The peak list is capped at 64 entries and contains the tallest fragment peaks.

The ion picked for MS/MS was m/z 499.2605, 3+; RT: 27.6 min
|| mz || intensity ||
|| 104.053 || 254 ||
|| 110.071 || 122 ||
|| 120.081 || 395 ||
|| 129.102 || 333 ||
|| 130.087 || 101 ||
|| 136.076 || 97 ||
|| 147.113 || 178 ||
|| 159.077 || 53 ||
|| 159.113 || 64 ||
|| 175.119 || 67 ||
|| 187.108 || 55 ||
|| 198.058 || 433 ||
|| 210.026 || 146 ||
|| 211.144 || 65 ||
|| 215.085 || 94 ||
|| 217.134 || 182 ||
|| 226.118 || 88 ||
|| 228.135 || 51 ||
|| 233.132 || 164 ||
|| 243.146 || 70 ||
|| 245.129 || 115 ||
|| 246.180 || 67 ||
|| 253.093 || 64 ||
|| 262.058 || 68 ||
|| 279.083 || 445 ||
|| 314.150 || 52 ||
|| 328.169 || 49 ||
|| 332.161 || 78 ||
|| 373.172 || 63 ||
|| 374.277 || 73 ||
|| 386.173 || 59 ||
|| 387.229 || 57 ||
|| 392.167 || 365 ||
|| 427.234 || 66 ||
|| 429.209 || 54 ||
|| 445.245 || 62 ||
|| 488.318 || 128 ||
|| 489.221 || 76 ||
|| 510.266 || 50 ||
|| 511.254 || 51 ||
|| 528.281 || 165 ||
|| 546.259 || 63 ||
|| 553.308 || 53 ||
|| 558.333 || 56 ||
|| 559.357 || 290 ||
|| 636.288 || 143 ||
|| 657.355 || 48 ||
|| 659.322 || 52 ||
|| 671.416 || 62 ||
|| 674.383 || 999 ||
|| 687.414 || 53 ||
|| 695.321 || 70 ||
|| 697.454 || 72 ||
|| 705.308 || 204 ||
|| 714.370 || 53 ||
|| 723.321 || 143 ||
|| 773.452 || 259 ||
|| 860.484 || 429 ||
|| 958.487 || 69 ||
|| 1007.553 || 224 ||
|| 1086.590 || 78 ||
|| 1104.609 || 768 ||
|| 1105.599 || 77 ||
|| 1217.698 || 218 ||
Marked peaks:
* 104.05 = immonium M
* 120.08 = immonium F
* 129.10 = y1-18
* 130.09 = y1-17
* 147.11 = y1
* 159.11 = int. SV-28
* 187.11 = int. SV
* 211.14 = int. LP
* 215.09 = b2-64
* 217.13 = int. PF-28
* 243.15 = int. NK
* 245.13 = int. PF
* 246.18 = y2
* 279.08 = b2
* 314.15 = int. PFS-18
* 328.17 = b3-64
* 332.16 = int. PFS
* 373.17 = int. SVDA
* 374.28 = y3
* 387.23 = y7^2
* 392.17 = b3
* 429.21 = int. DANK
* 445.25 = int. LPFS
* 488.32 = y4
* 489.22 = b4
* 546.26 = int. PFSVD
* 559.36 = y5
* 636.29 = b5
* 657.36 = y6-17
* 659.32 = b6-64
* 674.38 = y6
* 705.31 = b6-18
* 723.32 = b6
* 773.45 = y7
* 860.48 = y8
* 1007.55 = y9
* 1086.59 = y10-18
* 1104.61 = y10
* 1217.70 = y11
First choice: M(ox)MLPFSVDANKVK
Est. probability: 70%
Also possible: MM(ox)LPFSVDANKVK, 30%

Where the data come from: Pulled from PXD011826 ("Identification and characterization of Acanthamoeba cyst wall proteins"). Species: Acanthamoeba castellanii str. Neff. Sample conditions: strain: Neff; material: purified mature cyst walls. Digestion protease: trypsin.